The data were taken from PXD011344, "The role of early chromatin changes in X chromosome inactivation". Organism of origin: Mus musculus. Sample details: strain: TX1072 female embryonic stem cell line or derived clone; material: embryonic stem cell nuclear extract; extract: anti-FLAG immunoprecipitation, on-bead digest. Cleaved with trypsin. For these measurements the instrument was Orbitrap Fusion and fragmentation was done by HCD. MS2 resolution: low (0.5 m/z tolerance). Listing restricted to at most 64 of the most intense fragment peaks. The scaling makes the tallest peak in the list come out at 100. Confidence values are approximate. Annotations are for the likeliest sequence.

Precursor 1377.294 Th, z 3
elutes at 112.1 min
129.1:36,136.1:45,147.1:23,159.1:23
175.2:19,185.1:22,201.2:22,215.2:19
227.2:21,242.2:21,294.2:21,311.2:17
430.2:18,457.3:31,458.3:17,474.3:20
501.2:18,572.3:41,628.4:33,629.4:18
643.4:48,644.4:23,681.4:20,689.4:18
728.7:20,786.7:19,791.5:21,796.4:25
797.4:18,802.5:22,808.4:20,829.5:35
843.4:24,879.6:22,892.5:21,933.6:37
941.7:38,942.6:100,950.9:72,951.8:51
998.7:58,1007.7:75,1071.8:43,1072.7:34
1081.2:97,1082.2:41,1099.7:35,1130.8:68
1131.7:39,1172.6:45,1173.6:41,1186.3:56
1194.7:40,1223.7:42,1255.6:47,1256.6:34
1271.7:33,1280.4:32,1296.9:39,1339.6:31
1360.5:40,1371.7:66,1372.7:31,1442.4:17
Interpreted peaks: 129.1 (y(1)-H2O); 136.1 (Imm-Y); 147.1 (y(1)); 227.2 (b(2)-NH3); 294.2 (y(2)); 457.3 (y(3)); 572.3 (y(4)); 628.4 (b(11)++); 643.4 (y(5)); 644.4 (y(5) isotope); 681.4 (b(6)); 728.7 (b(13)++); 786.7 (y(14)++ or b(14)++); 796.4 (b(7)); 829.5 (y(7)); 843.4 (b(15)++); 950.9 (b(17)++); 1007.7 (b(18)++); 1081.2 (b(19)++); 1130.8 (b(20)++); 1172.6 (y(10)); 1173.6 (y(10) isotope); 1194.7 (b(21)++); 1255.6 (b(11)); 1256.6 (b(11) isotope); 1271.7 (y(11))
Ranked matches:
1. DQGSRHDSEQDNSDNNTIFVQGLGENVTIESVADYFK picked at isotope +1	85%
Modified residues: none | Intensity explained: 46% | Bonds covered: 18 of 36 | Order not fixed by the main ion series: D1-H6, S8-D11, N12-S13, D14-N15, N16-T17, G22-N26, T28-E30, S31-V32